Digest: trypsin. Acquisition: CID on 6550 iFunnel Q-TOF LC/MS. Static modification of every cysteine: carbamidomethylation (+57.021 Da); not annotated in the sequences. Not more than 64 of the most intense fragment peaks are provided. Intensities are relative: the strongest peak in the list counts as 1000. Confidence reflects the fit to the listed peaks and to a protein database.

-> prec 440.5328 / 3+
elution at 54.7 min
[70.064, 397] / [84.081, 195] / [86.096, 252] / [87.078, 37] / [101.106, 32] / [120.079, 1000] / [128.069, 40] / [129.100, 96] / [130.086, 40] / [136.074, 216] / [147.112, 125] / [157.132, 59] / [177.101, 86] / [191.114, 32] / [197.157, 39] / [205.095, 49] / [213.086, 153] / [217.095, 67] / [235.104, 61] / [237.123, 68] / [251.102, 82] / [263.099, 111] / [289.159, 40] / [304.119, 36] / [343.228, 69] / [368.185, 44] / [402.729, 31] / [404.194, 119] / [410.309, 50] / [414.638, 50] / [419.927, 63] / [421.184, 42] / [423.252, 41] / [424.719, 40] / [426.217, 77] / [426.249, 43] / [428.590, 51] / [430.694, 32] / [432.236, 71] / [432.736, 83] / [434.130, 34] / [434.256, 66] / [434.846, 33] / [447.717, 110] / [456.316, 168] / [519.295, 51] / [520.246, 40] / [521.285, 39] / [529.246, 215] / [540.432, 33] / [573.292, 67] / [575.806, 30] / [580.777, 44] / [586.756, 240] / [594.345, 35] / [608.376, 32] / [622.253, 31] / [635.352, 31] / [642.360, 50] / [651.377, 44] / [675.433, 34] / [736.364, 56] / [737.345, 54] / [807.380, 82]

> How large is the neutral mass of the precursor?
The m/z less the proton mass (1.00728), all multiplied by 3, is 1318.577 Da.

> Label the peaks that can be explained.
m/z 289.159: y2 +NR
m/z 426.217: y3 +H
m/z 573.292: y4 +F
m/z 736.364: y5 +Y
m/z 807.380: y6 +A
m/z 404.194: y6(2+)
m/z 447.717: y7(2+) +S
m/z 529.246: y8(2+) +Y
m/z 586.756: y9(2+) +D
m/z 263.099: b2 +FD
m/z 520.246: y8-H2O(2+)
m/z 235.104: a2
m/z 434.846: prec-NH3(3+)
m/z 251.102: YS internal
m/z 120.079: imm. F
m/z 136.074: imm. Y

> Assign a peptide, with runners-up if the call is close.
FDYSAYFHNR - very high